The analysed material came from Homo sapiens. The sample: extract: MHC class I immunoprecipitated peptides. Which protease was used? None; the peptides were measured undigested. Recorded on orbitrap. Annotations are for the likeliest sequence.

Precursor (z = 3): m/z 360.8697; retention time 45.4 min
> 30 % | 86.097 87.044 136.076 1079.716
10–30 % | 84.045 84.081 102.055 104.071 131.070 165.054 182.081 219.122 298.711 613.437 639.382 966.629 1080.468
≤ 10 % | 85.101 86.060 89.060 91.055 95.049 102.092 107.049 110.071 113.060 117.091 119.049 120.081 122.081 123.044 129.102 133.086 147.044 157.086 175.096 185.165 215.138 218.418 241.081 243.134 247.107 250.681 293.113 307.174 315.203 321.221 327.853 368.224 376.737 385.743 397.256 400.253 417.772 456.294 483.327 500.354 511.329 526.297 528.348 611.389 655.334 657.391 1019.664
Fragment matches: y1 182.081; b5 528.348; b6^2+ 321.221; b7^2+ 385.743; y2-18 293.113; b4-18 397.256; b5-17 511.329; b7-18^2+ 376.737; a5 500.354; internal SKAI 400.253; imm E-18 84.045; imm K-17 84.081; imm L/I 86.097; imm E 102.055; imm Y 136.076
Best candidate: KSKAIIEEY
Match confidence: confident
Chemical formula: C49H81N11O16 | Bonds covered: 4 of 8 | From protein: Eukaryotic translation initiation factor 4 gamma 1 (EIF4G1, Q04637) | Species: Homo sapiens | Observed mass: 1079.587 Da | Order not fixed by the main ion series: K1-I5